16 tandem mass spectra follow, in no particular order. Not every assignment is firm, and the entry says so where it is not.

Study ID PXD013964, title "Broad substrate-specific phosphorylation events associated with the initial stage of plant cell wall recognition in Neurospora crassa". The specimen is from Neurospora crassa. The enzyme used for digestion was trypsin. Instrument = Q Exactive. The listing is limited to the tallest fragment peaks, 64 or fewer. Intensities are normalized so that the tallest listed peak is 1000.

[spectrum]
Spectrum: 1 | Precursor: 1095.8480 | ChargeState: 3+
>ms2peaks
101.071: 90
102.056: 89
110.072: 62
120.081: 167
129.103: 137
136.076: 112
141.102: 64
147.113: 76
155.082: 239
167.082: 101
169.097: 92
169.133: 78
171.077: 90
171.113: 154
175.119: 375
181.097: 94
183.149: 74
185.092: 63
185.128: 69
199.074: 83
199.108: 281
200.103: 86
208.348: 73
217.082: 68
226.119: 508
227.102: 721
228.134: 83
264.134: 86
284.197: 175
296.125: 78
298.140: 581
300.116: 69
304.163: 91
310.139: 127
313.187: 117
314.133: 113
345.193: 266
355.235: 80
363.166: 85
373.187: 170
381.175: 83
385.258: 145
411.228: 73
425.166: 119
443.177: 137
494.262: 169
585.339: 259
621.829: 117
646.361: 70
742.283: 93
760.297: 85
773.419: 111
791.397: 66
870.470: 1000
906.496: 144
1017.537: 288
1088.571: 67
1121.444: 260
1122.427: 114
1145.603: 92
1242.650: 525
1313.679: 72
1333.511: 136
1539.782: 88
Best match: TSEPESEPSPLPEAIT(+79.97)PEAPGAFPSTPAIER with an M+1 precursor, probability 45%; or TSEPESEPS(+79.97)PLPEAITPEAPGAFPSTPAIER with an M+1 precursor, probability 40%
The peaks do not settle the modification site.
Organism: Neurospora crassa
Annotation (best match): 870.470 = y8+, 298.140 = internal-PEA, 1242.650 = y12+, 226.119 = internal-APG, 175.119 = y1+, 1017.537 = y9+, 585.339 = y5+, 373.187 = internal-PGAF, 120.081 = imm F, 443.177 = internal-SEPE, 621.829 = y12++, 314.133 = internal-SEP, 773.419 = y7+, 742.283 = b7-H2O+, 1145.603 = y11+, 304.163 = y2+, 171.077 = b2-H2O+, 102.056 = imm E, 1539.782 = y15+, 760.297 = b7+, 296.125 = internal-SEP-H2O, 411.228 = internal-LPEA, 1313.679 = y13+, 300.116 = b3-H2O+, 1088.571 = y10+

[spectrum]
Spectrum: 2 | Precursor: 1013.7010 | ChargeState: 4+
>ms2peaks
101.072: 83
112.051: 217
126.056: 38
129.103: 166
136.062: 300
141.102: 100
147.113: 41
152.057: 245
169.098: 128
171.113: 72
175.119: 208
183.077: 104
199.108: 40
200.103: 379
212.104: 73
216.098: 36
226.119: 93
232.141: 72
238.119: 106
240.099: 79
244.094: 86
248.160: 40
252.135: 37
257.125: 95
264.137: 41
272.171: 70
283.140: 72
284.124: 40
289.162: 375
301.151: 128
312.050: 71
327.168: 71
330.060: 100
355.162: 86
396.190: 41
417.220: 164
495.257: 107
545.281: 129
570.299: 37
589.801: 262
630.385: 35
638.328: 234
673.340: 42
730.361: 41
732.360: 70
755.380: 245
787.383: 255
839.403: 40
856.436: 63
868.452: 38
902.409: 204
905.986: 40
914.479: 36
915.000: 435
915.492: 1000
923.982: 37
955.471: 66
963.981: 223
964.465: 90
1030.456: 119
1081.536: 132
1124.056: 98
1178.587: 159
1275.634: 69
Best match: AQTPASGATDRTPTAVT(+79.97)PAGELNESSSSQQQDGGQQQGGR with an M+1 precursor, probability 25%; or AQTPASGATDRT(+79.97)PTAVTPAGELNESSSSQQQDGGQQQGGR with an M+1 precursor, probability 15%; or AQTPASGAT(+79.97)DRTPTAVTPAGELN(+0.98)ESSSSQQQDGGQQQGGR, probability 10%; or AQTPAS(+79.97)GATDRTPTAVTPAGELNESSSSQQQDGGQQQGGR with an M+1 precursor, probability 5%
Annotation (best match): 200.103 = b2+, 289.162 = y3+, 787.383 = y8+, 175.119 = y1+, 902.409 = y9+, 417.220 = y4+, 545.281 = y5+, 301.151 = b3+, 183.077 = b2-NH3+, 226.119 = internal-PAG, 355.162 = internal-PAGE, 101.072 = imm Q, 232.141 = y2+, 283.140 = b3-H2O+, 327.168 = internal-QTP, 673.340 = y6+, 730.361 = y7+, 284.124 = b3-NH3+, 216.098 = internal-ASG

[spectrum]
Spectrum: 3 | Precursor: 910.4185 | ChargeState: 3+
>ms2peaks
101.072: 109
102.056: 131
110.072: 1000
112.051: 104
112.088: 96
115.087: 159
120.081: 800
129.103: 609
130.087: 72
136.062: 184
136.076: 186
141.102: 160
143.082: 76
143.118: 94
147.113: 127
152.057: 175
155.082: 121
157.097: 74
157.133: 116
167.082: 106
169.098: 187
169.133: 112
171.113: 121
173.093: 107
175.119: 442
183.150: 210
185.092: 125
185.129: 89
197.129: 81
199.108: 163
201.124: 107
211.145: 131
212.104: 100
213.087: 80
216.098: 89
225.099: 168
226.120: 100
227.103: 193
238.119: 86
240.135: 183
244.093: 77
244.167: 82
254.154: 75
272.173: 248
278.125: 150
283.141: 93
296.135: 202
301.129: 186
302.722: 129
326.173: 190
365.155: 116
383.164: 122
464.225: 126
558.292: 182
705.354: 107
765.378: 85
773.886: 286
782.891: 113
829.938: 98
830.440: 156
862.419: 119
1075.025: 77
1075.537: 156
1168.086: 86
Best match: SAHSVSSLLSDHPQS(+79.97)PRPGQFSGGGR with an M+1 precursor, probability 85%
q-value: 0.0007; Organism: Neurospora crassa
Annotation: 110.072 = imm H, 120.081 = imm F, 175.119 = y1+, 773.886 = y15-H3PO4++, 296.135 = b3+, 558.292 = y11++, 278.125 = b3-H2O+, 464.225 = b5-H2O+, 383.164 = b4+, 862.419 = y9+, 365.155 = b4-H2O+, 101.072 = imm Q, 705.354 = y14-H3PO4++, 112.088 = imm R-NH3, 283.141 = internal-PGQ, 1168.086 = y23-H3PO4++, 765.378 = y8+, 1075.025 = y21-H3PO4++

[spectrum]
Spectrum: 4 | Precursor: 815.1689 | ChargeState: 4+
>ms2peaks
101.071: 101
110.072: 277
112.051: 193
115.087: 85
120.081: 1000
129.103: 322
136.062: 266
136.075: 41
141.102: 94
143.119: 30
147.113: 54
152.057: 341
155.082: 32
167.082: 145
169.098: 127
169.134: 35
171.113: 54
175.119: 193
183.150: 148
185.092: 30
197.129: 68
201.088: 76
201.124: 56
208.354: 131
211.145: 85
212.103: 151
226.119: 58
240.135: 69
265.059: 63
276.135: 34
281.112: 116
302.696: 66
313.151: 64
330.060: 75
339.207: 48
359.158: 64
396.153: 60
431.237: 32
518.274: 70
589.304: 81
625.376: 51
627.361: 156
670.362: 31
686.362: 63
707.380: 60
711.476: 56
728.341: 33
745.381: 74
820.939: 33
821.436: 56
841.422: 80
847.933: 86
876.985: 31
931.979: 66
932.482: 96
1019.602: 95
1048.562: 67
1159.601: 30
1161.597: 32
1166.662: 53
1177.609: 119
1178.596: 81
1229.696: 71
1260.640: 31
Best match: GTAEVPS(+79.97)PSGGIGSLLIN(+0.98)IGGHLGGIGHPVAGGAR with an M+1 precursor, probability 25%; or GTAEVPS(+79.97)PSGGIGSLLINIGGHLGGIGHPVAGGAR with an M+2 precursor, probability 20%; or GTAEVPSPSGGIGS(+79.97)LLINIGGHLGGIGHPVAGGAR with an M+2 precursor, probability 10%
Annotation (best match): 110.072 = imm H, 175.119 = y1+, 627.361 = y7+, 212.103 = b3-H2O+, 1048.562 = y12+, 359.158 = b4+, 821.436 = y9+, 820.939 = y18++, 431.237 = y5+

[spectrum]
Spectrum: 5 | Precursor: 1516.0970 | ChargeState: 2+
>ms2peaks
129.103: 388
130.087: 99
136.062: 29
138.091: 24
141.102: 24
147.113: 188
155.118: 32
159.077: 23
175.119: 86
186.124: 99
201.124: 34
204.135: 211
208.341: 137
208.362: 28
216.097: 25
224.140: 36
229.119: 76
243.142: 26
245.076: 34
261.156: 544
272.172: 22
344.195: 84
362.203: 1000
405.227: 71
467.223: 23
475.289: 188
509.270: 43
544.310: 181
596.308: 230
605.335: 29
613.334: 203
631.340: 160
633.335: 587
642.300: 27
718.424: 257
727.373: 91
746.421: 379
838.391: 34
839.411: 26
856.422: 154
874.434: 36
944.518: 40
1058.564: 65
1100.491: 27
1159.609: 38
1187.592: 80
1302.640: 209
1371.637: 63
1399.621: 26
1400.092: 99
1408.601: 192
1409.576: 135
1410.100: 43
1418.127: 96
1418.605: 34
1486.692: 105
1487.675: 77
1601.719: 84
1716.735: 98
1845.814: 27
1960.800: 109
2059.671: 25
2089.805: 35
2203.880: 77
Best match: VETFRIPTNEDS(+79.97)DDDEDENSS(+79.97)ITGGK with an M+1 precursor, probability 75%; or VETFRIPTNEDS(+79.97)DDDEDENS(+79.97)SITGGK with an M+1 precursor, probability 20%
The peaks do not settle the modification site.
Organism: Neurospora crassa
Annotation (best match): 362.203 = y4+, 633.335 = b5+, 261.156 = y3+, 129.103 = y1-H2O+, 746.421 = b6+, 718.424 = a6+, 204.135 = y2+, 1302.640 = b11+, 475.289 = y5+, 147.113 = y1+, 544.310 = y6-H3PO4+, 631.340 = y7-H3PO4+, 1960.800 = b17-H3PO4+, 1486.692 = b13-H3PO4+, 130.087 = y1-NH3+, 186.124 = y2-H2O+, 1716.735 = b15-H3PO4+, 344.195 = y4-H2O+, 1601.719 = b14-H3PO4+, 1187.592 = b10+, 2203.880 = b19-H3PO4+, 229.119 = b2+, 405.227 = internal-TFR, 1058.564 = b9+, 944.518 = b8+, 1159.609 = a10+, 874.434 = y9-H3PO4+, 245.076 = internal-ED, 201.124 = a2+, 216.097 = internal-TN, 159.077 = internal-TG

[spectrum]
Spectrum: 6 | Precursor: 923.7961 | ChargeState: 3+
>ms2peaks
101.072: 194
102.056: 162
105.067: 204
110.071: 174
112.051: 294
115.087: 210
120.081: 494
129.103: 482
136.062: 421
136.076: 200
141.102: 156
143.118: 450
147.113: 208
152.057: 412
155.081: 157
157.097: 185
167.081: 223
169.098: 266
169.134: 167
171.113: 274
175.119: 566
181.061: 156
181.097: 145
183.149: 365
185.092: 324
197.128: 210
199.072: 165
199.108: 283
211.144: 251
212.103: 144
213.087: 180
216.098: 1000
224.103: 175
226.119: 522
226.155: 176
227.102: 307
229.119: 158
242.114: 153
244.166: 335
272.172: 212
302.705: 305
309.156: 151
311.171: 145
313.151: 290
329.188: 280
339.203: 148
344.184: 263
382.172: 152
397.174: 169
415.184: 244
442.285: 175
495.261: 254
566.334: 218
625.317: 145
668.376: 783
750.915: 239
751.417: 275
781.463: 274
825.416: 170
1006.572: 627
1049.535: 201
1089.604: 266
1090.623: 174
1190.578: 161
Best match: SQIDTPSETPLPSGAVT(+79.97)PQLPELGPR with an M+2 precursor, probability 85%
Organism: Neurospora crassa
Annotation: 216.098 = b2+, 668.376 = y6+, 1006.572 = y9+, 175.119 = y1+, 313.151 = internal-PSGA, 329.188 = b3+, 751.417 = y15-H3PO4++ 13C, 781.463 = y7+, 1089.604 = y10-H3PO4+, 415.184 = internal-TPSE, 750.915 = y15-H3PO4++, 272.172 = y2+, 101.072 = imm Q, 224.103 = internal-PSG-H2O, 442.285 = y4+, 199.072 = b2-NH3+, 102.056 = imm E, 242.114 = internal-PSG, 339.203 = internal-PQL, 311.171 = b3-H2O+

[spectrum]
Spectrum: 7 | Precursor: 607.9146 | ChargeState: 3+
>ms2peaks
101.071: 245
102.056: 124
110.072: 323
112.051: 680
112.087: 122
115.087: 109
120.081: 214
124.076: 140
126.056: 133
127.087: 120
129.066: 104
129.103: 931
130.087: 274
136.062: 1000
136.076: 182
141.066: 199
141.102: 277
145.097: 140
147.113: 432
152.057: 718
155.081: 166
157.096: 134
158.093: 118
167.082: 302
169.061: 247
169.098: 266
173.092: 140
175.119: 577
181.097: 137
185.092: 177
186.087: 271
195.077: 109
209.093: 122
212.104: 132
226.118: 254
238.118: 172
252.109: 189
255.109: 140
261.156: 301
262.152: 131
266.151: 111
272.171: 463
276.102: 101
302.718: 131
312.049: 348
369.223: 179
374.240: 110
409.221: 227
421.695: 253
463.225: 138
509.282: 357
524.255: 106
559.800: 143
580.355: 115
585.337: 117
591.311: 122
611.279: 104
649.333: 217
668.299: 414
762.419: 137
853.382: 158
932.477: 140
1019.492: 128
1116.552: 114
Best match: GGHFSTDS(+79.97)VGQGSDFSR with an M+1 precursor, probability 45%; or GGHFS(+79.97)TDSVGQGSDFSR with an M+1 precursor, probability 30%; or GGHFST(+79.97)DSVGQGSDFSR with an M+1 precursor, probability 20%
The peaks do not settle the modification site.
Organism: Neurospora crassa
Annotation (best match): 175.119 = y1+, 668.299 = y6+, 110.072 = imm H, 101.071 = imm Q, 409.221 = y3+, 120.081 = imm F, 252.109 = b3+, 853.382 = y8+, 262.152 = y2+, 112.087 = imm R-NH3, 158.093 = y1-NH3+, 524.255 = y4+, 611.279 = y5+

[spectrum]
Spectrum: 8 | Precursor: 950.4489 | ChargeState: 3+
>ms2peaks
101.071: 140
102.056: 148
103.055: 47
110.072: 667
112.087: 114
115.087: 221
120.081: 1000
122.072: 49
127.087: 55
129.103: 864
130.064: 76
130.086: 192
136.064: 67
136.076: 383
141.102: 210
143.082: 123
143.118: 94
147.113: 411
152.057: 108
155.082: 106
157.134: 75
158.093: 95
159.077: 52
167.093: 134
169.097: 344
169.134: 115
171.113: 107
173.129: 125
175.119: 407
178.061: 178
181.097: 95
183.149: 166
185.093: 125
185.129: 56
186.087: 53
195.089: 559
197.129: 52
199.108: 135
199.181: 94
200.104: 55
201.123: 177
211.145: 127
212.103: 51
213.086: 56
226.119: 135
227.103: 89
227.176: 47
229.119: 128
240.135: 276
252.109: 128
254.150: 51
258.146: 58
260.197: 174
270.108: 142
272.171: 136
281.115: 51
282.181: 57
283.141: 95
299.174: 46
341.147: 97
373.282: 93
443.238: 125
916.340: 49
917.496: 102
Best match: GHGNYEEEPT(+79.97)MRPAMAPGDALAVLIK with an M+2 precursor, probability 45%
Annotation: 129.103 = y1-H2O+, 110.072 = imm H, 195.089 = b2+, 147.113 = y1+, 136.076 = imm Y, 130.086 = y1-NH3+, 260.197 = y2+, 102.056 = imm E, 270.108 = internal-PGD, 226.119 = internal-APG, 167.093 = a2+, 252.109 = b3+, 112.087 = imm R-NH3, 341.147 = internal-APGD, 373.282 = y3+, 916.340 = b8+

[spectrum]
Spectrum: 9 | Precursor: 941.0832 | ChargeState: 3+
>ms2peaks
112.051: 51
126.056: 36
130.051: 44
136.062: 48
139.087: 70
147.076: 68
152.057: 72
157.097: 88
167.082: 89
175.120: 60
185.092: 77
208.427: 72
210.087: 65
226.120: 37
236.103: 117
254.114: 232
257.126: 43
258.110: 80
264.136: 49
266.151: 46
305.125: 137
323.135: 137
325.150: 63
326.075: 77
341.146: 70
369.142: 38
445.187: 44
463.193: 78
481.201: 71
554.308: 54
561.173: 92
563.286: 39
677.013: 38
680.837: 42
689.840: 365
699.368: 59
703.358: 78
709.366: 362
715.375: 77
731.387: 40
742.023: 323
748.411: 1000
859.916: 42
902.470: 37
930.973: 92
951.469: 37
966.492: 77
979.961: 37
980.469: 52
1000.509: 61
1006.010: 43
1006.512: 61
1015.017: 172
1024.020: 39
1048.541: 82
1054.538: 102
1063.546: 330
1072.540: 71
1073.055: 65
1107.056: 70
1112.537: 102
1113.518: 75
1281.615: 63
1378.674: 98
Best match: ASS(+79.97)PSSPPAGGSTGVSSARPSS(+79.97)PPPPGGAR with an M+1 precursor, probability 35%; or AS(+79.97)SPSSPPAGGSTGVSSARPSS(+79.97)PPPPGGAR with an M+1 precursor, probability 10%; or ASS(+79.97)PSSPPAGGSTGVSSARPS(+79.97)SPPPPGGAR with an M+1 precursor, probability 5%; or ASS(+79.97)PSSPPAGGSTGVS(+79.97)SARPSSPPPPGGAR with an M+1 precursor, probability 5%
The peaks do not settle the modification site.
Annotation (best match): 748.411 = y8+, 1063.546 = y24-H3PO4++, 1015.017 = y23-H3PO4++, 1112.537 = y24++, 930.973 = y21-H3PO4++, 326.075 = b3+, 966.492 = y22-H3PO4++, 1107.056 = y25-H3PO4++, 325.150 = b4-H3PO4+, 175.120 = y1+, 554.308 = y6+, 980.469 = y21++ 13C, 266.151 = internal-PPA, 731.387 = y8-NH3+, 226.120 = internal-PAG, 902.470 = y20-H3PO4++, 979.961 = y21++

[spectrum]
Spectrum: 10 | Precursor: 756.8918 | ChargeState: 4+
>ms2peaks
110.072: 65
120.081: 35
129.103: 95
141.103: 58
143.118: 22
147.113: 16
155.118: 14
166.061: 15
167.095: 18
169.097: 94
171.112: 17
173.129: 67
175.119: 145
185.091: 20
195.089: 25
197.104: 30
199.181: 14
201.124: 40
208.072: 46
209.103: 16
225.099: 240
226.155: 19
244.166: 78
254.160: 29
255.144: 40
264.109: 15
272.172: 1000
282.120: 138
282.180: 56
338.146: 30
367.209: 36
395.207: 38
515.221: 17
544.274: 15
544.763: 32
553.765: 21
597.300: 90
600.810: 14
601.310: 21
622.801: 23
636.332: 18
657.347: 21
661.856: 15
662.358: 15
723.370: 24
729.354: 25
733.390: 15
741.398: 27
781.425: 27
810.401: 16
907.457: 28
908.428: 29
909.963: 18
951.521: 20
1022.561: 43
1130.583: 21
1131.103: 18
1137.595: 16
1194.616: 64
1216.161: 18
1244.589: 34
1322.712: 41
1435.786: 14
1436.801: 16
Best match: SHGITTGNAS(+79.97)PTLIKGDAGIAIPLDRDPR with an M+1 precursor, probability 80%; or SHGITTGNASPT(+79.97)LIKGDAGIAIPLDRDPR with an M+1 precursor, probability 5%
The peaks do not settle the modification site.
Organism: Neurospora crassa
Annotation (best match): 272.172 = y2+, 225.099 = b2+, 175.119 = y1+, 282.120 = b3+, 597.300 = b6+, 110.072 = imm H, 282.180 = internal-AIP, 255.144 = y2-NH3+, 395.207 = b4+, 367.209 = a4+, 197.104 = a2+, 254.160 = y2-H2O+, 908.428 = b10-H3PO4+, 195.089 = internal-HG, 143.118 = internal-GI-CO, 553.765 = b12-H3PO4++, 171.112 = internal-GI, 264.109 = b3-H2O+, 733.390 = y14++

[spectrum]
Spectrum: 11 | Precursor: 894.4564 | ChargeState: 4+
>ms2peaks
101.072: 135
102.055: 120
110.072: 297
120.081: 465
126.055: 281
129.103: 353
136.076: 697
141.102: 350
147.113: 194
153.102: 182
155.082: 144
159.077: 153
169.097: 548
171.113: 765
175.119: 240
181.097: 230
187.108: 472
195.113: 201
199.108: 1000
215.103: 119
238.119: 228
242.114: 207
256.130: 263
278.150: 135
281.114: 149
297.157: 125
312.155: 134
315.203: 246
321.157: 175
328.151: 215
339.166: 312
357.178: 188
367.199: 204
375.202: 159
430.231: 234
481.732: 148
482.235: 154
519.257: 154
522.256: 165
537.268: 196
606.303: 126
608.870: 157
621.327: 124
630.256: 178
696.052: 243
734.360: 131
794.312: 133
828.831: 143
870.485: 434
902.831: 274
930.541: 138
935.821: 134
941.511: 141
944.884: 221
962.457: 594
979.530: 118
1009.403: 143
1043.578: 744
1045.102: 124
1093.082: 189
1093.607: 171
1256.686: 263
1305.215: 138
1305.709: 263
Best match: DVPTPASTPPPTEVPETLVQSDNRPRPLVS(+79.97)PAK with an M+2 precursor, probability 85%
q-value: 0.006; Organism: Neurospora crassa
Annotation: 1043.578 = y19-H3PO4++, 187.108 = a2+, 129.103 = y1-H2O+, 339.166 = y6-NH3++, 1305.709 = y24-H3PO4++ 13C, 1256.686 = y23-H3PO4++, 315.203 = y3+, 147.113 = y1+, 608.870 = y11-H3PO4++, 1305.215 = y24-H3PO4++, 101.072 = imm Q, 312.155 = b3+, 102.055 = imm E, 215.103 = b2+

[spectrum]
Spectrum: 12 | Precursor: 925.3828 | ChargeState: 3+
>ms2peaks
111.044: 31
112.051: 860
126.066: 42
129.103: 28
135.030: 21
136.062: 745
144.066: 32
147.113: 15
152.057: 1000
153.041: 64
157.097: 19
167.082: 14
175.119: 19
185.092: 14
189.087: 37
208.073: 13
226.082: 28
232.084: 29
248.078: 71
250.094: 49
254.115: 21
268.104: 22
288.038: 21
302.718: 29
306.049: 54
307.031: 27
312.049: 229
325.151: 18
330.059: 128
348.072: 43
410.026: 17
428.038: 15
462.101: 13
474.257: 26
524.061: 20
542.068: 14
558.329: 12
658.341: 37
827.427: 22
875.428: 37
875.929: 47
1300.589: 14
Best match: no peptide assigned

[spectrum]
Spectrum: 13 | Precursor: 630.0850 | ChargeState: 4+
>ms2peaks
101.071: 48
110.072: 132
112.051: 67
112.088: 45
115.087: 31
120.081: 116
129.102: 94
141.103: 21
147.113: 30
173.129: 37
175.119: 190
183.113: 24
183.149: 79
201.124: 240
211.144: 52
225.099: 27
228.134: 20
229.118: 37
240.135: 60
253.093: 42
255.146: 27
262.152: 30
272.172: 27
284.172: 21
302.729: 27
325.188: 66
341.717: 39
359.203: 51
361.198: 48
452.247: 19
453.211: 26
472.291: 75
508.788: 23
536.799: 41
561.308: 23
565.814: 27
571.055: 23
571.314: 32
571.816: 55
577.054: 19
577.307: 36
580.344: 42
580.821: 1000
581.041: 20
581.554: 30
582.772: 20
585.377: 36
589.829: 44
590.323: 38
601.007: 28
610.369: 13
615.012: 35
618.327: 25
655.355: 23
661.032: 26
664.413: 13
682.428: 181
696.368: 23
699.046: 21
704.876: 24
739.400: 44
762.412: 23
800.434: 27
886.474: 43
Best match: KKEDSISLNS(+79.97)PLNISQPLISPR with an M+1 precursor, probability 70%; or KKEDSISLNSPLNIS(+79.97)QPLISPR with an M+1 precursor, probability 10%; or KKEDSIS(+79.97)LNSPLNISQPLISPR with an M+1 precursor, probability 5%
The peaks do not settle the modification site.
Organism: Neurospora crassa
Annotation (best match): 175.119 = y1+, 682.428 = y6+, 129.102 = b2++, 472.291 = y4+, 325.188 = internal-PLN, 359.203 = y3+, 101.071 = imm Q, 112.088 = imm R-NH3, 341.717 = y6++, 585.377 = y5+, 272.172 = y2+, 255.146 = y2-NH3+, 704.876 = b13-H3PO4++, 228.134 = y4-NH3++, 582.772 = b10-H2O++, 664.413 = y6-H2O+, 610.369 = y11-H2O++

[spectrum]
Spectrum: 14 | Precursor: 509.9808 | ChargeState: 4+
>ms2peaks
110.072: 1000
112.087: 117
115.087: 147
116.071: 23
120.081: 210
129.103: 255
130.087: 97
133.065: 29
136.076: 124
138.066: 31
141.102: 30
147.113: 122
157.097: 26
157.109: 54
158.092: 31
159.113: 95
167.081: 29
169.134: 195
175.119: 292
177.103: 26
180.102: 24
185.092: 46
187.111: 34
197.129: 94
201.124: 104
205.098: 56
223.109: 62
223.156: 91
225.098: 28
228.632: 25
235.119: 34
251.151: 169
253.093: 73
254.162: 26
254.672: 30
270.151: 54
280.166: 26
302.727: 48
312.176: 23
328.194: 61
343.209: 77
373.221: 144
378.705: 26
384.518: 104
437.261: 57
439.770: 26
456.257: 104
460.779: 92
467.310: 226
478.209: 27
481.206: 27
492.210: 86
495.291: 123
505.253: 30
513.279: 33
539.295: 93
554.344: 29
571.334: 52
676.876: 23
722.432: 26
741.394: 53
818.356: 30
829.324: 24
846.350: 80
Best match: HLDDNNHHPVTTTT(+79.97)PTR with an M+1 precursor, probability 80%
Annotation: 110.072 = imm H, 175.119 = y1+, 251.151 = b2+, 373.221 = y3+, 112.087 = imm R-NH3, 456.257 = y4-H3PO4+, 223.156 = a2+, 492.210 = b8++, 846.350 = b7+, 157.109 = y1-H2O+, 187.111 = y3++, 158.092 = y1-NH3+, 818.356 = a7+, 481.206 = b4+, 228.632 = y4-H3PO4++, 829.324 = b7-NH3+

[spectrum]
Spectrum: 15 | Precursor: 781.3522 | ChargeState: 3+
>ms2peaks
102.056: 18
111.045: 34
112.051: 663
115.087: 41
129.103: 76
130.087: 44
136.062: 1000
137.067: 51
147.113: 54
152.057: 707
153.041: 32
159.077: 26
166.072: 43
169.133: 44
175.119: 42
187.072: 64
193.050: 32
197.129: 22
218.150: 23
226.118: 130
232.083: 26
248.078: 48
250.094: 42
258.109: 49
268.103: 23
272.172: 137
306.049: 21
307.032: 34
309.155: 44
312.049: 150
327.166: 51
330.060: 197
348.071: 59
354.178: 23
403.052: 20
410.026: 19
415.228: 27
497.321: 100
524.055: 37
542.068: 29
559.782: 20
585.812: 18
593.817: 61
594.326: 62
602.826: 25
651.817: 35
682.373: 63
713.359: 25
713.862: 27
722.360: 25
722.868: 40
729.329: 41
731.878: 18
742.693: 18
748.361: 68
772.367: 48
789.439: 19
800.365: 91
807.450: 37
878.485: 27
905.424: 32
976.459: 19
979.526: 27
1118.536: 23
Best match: NRNESQAPVESSDS(+79.97)RPTTSAK with an M+1 precursor, probability 35%; or NRNESQAPVESSDSRPT(+79.97)TSAK with an M+1 precursor, probability 15%; or NRNESQAPVESSDSRPTTS(+79.97)AK with an M+1 precursor, probability 15%; or NRNESQAPVESSDSRPTT(+79.97)SAK with an M+1 precursor, probability 15%
The peaks do not settle the modification site.
Organism: Neurospora crassa
Annotation (best match): 800.365 = b7+, 129.103 = y1-H2O+, 748.361 = precursor-H3PO4+++, 147.113 = y1+, 772.367 = a7+, 130.087 = y1-NH3+, 729.329 = b6+, 722.868 = y14-H3PO4++ 13C, 415.228 = y8-H3PO4++, 722.360 = y14-H3PO4++, 1118.536 = y11-H3PO4+, 218.150 = y2+, 559.782 = y11-H3PO4++, 102.056 = imm E

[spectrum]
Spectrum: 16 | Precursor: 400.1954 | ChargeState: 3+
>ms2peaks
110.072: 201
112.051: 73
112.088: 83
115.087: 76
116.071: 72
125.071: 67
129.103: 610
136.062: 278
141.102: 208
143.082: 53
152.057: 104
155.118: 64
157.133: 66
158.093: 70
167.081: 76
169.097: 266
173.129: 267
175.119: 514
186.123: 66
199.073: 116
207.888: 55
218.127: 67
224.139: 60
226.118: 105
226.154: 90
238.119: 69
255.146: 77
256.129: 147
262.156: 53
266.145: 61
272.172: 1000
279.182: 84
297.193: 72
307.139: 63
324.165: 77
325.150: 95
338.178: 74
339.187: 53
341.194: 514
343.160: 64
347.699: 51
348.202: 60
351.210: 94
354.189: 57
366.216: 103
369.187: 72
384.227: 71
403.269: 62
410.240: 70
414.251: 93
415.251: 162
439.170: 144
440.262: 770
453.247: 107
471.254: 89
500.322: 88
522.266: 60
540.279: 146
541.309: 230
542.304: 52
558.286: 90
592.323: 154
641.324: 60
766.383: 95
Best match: KPASSSTVS(+79.97)PR with an M+2 precursor, probability 99%
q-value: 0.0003; Organism: Neurospora crassa
Annotation: 272.172 = y2+, 440.262 = y4-H3PO4+, 175.119 = y1+, 341.194 = y3-H3PO4+, 169.097 = internal-PA, 541.309 = y5-H3PO4+, 141.102 = internal-PA-CO, 256.129 = internal-PAS, 540.279 = b6-H2O+, 439.170 = y3+, 453.247 = b5-H2O+, 366.216 = b4-H2O+, 226.154 = b2+, 558.286 = b6+, 471.254 = b5+, 279.182 = b3-H2O+, 112.088 = imm R-NH3, 255.146 = y2-NH3+, 297.193 = b3+, 384.227 = b4+, 158.093 = y1-NH3+, 238.119 = internal-PAS-H2O, 343.160 = internal-PASS, 641.324 = b7-H2O+